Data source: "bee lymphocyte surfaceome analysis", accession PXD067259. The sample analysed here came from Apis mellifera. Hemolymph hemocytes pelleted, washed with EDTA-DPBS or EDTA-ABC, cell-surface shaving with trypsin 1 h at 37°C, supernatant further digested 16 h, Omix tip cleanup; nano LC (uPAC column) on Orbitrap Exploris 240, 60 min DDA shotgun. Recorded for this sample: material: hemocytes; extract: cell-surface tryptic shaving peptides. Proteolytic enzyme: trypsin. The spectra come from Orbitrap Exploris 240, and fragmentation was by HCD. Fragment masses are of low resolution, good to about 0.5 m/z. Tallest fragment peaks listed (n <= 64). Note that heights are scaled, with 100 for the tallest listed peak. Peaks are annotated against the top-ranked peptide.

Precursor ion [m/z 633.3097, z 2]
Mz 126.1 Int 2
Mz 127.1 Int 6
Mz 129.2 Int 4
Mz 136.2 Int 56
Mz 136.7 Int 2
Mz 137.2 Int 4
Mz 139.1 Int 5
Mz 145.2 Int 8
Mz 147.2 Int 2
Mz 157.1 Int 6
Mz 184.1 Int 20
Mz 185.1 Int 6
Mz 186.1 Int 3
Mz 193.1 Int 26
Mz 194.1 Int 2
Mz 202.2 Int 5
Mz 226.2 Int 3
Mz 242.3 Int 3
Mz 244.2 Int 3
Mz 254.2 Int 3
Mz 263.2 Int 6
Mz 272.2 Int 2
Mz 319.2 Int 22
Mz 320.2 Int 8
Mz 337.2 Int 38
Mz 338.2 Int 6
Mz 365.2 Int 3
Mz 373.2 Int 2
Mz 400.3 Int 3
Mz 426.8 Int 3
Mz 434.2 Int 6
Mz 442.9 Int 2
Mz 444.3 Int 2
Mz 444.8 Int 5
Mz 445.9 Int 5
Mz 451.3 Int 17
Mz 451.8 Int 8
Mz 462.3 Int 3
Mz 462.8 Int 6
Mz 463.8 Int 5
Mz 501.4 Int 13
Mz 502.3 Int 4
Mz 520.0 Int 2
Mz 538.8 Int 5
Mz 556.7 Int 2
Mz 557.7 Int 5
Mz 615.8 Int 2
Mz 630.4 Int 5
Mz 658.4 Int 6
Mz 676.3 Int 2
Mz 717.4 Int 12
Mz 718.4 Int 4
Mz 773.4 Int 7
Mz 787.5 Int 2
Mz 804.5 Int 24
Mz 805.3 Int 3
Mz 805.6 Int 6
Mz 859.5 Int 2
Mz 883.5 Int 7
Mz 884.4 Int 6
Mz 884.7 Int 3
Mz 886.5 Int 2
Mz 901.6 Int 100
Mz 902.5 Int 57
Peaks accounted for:
147.2,y1
244.2,y2
400.3,y3
501.4,y4
630.4,y5
717.4,y6
804.5,y7
901.6,y8
451.3,y8^2
145.2,b2
202.2,b3
365.2,b4
462.3,b5
129.2,y1-H2O
787.5,y7-NH3
883.5,y8-H2O
127.1,b2-H2O
184.1,b3-H2O
444.3,b5-H2O
337.2,a4
434.2,a5
136.2,Imm-Y
502.3,y4 isotope
718.4,y6 isotope
902.5,y8 isotope
Putative peptide: GSGYPSSETRPK - 0.99
Bonds covered: 10 of 11 | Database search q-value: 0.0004 | Species: Apis mellifera | Neutral mass: 1264.605 Da | Peptide ends: one end was not made by the enzyme